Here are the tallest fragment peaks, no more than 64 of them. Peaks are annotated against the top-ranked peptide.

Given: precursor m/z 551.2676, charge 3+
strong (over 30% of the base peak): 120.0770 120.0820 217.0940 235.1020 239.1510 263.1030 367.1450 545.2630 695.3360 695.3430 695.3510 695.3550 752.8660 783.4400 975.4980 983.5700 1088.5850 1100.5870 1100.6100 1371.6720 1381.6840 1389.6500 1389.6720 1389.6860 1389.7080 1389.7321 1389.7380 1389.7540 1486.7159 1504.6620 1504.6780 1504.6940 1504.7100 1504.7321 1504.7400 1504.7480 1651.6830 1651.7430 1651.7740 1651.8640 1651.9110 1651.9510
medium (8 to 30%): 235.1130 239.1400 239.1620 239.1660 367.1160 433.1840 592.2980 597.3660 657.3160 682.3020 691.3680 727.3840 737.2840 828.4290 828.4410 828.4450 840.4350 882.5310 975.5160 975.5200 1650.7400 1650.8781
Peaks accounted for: 1389.6860 y(12); 1651.7740 prec; 752.8660 y(13)++; 120.0820 imm(F); 1504.7100 y(13); 695.3430 y(12)++; 1088.5850 y(9); 1371.6720 y(12)-H2O; 239.1510 y(4)++; 1486.7159 y(13)-H2O; 263.1030 b(2); 545.2630 prec-H2O+++; 828.4410 y(7); 975.5160 y(8); 235.1130 a(2); 691.3680 y(6); 592.2980 y(5)
First choice: FDGDEIFHVDMAKK
Assignment confidence: secure, 99%
Alternative assignments: none close
Elemental formula: C74H110N18O23S
Cleavages seen: 8 of 13
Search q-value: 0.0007
From protein: HLA class II histocompatibility antigen, DR alpha chain (HLA-DRA, P01903)
Species: Homo sapiens
Neutral mass: 1650.781 Da
Order taken from the database: G3-E5, M11-K14

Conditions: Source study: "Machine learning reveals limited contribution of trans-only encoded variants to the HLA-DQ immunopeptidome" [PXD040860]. This sample is of Homo sapiens origin. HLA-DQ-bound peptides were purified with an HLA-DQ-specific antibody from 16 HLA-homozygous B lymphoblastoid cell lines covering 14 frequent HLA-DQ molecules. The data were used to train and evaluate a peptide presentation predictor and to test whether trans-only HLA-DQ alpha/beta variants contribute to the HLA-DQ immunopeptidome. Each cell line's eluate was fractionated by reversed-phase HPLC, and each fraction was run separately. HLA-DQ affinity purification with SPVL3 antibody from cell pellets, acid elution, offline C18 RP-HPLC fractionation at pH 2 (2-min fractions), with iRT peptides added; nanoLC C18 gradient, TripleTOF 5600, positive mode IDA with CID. Sample conditions: run type: fraction series; strain: IHW09075; material: HLA-homozygous B lymphoblastoid cells; medium: RPMI with 15% fetal bovine serum and sodium pyruvate; extract: HLA-DQ-bound peptides (SPVL3 antibody affinity eluate); fraction: RP-HPLC fraction 21. Sample preparation did not include digestion with a protease. Instrument | TripleTOF 5600.